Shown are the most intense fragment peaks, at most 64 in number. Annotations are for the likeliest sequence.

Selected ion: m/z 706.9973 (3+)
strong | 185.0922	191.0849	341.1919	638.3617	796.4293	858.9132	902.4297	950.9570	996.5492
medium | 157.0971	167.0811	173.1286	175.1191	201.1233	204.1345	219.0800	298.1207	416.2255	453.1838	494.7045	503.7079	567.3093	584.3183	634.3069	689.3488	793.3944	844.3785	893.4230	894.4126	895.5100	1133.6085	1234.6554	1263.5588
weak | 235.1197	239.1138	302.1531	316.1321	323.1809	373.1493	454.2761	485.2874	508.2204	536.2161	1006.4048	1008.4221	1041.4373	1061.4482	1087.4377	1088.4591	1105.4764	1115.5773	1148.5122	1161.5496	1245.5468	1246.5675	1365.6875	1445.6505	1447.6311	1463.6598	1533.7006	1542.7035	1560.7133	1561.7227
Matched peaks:
- 204.1345: y2
- 341.1919: y3
- 454.2761: y4
- 638.3617: y6
- 796.4293: y8
- 996.5492: y10
- 1133.6085: y11
- 567.3093: y11^2
- 1234.6554: y12
- 1365.6875: y13
- 793.3944: y15^2
- 858.9132: y16^2
- 902.4297: y17^2
- 950.9570: y18^2
- 634.3069: y18^3
- 219.0800: b2
- 316.1321: b3
- 323.1809: y3-H2O
- 893.4230: y17-H2O^2
- 298.1207: b3-H2O
- 191.0849: a2
- 157.0971: PS-CO internal
- 167.0811: PS-H2O internal
- 173.1286: TV-CO internal
- 185.0922: PS internal
- 201.1233: TV internal
- 239.1138: TH internal
- 453.1838: GYMT internal
- 536.2161: PSMGY internal
Best candidate: SMPSMGYMTHTVSAPSLHGK 99%
Modifications: none | Formula: C90H143N25O28S3 | Precursor error: +0.2 ppm | Cleavages seen: 13 of 19 | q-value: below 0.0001 | From protein: Pleckstrin homology domain-containing family A member 7 (Plekha7, Q3UIL6) | Position in protein: 628-647 | Order not fixed by the main ion series: S1-M2, G6-Y7, T11-V12, S13-A14, P15-S16, G19-K20

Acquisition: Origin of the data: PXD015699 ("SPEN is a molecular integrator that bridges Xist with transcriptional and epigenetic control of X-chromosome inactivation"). The sample derives from Mus musculus. Sample details: material: nuclear extract; extract: GFP-trap immunoprecipitate. Protease used: trypsin. Note that the data were acquired on Q Exactive HF-X with HCD fragmentation.